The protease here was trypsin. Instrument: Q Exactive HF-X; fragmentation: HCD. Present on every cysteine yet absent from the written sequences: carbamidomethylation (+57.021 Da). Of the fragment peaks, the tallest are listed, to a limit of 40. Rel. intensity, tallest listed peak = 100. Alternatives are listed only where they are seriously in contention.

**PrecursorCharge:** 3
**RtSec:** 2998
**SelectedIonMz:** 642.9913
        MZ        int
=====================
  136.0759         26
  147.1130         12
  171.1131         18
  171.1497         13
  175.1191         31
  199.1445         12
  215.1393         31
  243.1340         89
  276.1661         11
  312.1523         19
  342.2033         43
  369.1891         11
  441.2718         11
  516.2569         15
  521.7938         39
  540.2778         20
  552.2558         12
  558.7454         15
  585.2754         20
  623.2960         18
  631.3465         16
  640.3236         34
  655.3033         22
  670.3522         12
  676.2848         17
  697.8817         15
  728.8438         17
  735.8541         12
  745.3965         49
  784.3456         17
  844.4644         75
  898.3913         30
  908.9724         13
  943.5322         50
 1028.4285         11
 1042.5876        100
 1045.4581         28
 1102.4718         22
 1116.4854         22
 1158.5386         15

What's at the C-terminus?
It is arginine (R).

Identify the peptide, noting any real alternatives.
EKVANQVLFNEDTYTR
Probability: 0.99
Other contenders: none close

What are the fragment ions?
mz,ion
136.0759,immonium Y
175.1191,y1
276.1661,y2
540.2778,y4
655.3033,y5
670.3522,b6
784.3456,y6
898.3913,y7
1028.4285,y8-NH3
1045.4581,y8
1158.5386,y9
Likely also present: IEVVVNNAGITR (2+), giving b2 243.1340, b3 342.2033, b4 441.2718, y7 745.3965, y8 844.4644, y9 943.5322